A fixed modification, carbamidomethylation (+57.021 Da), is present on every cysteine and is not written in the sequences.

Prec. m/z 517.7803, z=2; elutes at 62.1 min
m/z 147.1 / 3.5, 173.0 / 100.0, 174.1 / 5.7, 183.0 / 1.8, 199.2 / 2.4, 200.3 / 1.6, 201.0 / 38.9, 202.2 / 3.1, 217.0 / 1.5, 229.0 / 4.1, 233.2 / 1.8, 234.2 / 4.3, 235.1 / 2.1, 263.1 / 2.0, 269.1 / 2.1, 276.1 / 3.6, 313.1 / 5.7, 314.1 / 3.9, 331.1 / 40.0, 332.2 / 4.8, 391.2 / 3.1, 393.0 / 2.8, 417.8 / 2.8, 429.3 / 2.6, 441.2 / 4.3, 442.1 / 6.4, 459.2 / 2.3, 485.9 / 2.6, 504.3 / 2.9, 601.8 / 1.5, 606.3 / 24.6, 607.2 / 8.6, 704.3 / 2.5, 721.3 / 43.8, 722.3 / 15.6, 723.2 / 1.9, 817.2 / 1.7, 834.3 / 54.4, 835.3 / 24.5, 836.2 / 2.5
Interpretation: SLIDFQPSK, 99%
PTMs: none | Molecular formula: C47H75N11O15 | Precursor mass error: +1.6 ppm | Backbone bonds with an ion: 7 of 8 | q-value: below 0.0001 | Neutral mass: 1033.546 Da | Residues the ladder does not order: S1-L2
Peak assignments:
173.0: a2
834.3: y7
721.3: y6
331.1: y3
201.0: b2
606.3: y5
835.3: y7 iso1
722.3: y6 iso1
607.2: y5 iso1
442.1: y4-17
313.1: y3-18
441.2: y4-18
234.2: y2
147.1: y1
417.8: y7(2+)
429.3: b4
459.2: y4
183.0: b2-18
217.0: y2-17

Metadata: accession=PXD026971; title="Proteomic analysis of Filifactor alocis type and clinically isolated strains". The material is from Filifactor alocis. The study compares the whole proteomes of a Filifactor alocis reference strain and nine clinical oral isolates by label-free quantification, in triplicate cultures per strain. Strains carrying the RTX toxin gene ftxA are compared with strains lacking it. Recorded for this sample: material: cells; medium: fastidious anaerobe agar; time: 3 days; extract: tryptic digest (PreOmics iST). The digesting enzyme was trypsin. Precursors were fragmented using HCD; instrument: Orbitrap Fusion. Fragment m/z values are accurate only to about 0.5.